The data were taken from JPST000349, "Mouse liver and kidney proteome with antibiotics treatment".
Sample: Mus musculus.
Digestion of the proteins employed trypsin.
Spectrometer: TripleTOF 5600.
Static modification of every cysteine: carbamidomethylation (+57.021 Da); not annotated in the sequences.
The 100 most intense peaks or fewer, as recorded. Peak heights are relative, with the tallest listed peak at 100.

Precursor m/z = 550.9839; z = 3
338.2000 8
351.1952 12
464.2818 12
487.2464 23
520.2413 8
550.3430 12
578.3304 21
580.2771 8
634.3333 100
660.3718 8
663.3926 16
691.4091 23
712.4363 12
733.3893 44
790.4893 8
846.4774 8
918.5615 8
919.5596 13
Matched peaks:
464.28  PPGVI internal
578.33  b7
634.33  y6
691.41  b8
733.39  y7
846.48  y8
Best match: AGVPPGVINIVFGTGPR
How sure: 0.90
Other possibilities: none found
Formula: C76H123N21O20
Monoisotopic mass: 1649.9253 Da
Explained intensity: 61%
Bonds covered: 5 of 16
Precursor neutral mass: 1649.930 Da